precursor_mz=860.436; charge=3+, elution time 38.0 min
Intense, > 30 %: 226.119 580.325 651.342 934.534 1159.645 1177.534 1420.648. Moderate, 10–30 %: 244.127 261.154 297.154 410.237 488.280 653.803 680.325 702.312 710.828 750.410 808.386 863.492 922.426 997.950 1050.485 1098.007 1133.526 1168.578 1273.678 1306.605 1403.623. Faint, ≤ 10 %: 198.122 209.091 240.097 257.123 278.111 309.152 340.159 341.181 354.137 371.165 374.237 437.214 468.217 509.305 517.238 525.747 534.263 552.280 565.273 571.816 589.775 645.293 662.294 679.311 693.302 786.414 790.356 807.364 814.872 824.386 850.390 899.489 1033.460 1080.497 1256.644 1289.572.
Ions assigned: 261.154 [y2 +NK], 374.237 [y3 +I], 488.280 [y4 +N], 651.342 [y5 +Y], 750.410 [y6 +V], 863.492 [y7 +L], 934.534 [y8 +A], 1159.645 [y10 +PQ], 580.325 [y10++], 1273.678 [y11 +N], 1168.578 [y20++], 244.127 [b2 +KD], 341.181 [b3 +P], 552.280 [b5 +PN], 680.325 [b6 +Q], 808.386 [b7 +Q], 922.426 [b8 +N], 1050.485 [b9 +Q], 525.747 [b9++], 589.775 [b10++ +Q], 1306.605 [b11 +Q], 653.803 [b11++], 1420.648 [b12 +N], 710.828 [b12++], 571.816 [y10-NH3++], 1256.644 [y11-NH3], 226.119 [b2-H2O], 534.263 [b5-H2O], 1033.460 [b9-NH3], 517.238 [b9-NH3++], 1289.572 [b11-NH3], 645.293 [b11-NH3++], 1403.623 [b12-NH3], 702.312 [b12-NH3++], 814.872 [b14-NH3++], 850.390 [b15-NH3++], 257.123 [internal QQ], 278.111 [internal YN], 297.154 [internal PQA], 309.152 [internal PPN], 340.159 [internal PNQ], 371.165 [internal NQQ], 410.237 [internal PQAL], 437.214 [internal PPNQ], 468.217 [internal PNQQ], 509.305 [internal PQALV], 679.311 [internal PPNQQN]
Assignment: KDPPNQQNQQQNPQALVYNINK
How sure: 0.99
Next best: none
Calculated mass: 2578.2888 Da | Bonds covered: 17 of 21 | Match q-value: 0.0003 | Precursor neutral mass: 2578.286 Da

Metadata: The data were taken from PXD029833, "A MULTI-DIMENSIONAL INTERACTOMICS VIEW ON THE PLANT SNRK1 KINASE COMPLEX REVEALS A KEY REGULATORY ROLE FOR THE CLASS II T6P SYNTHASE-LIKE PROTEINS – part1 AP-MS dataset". Organism(s): Arabidopsis thaliana. Protease: trypsin.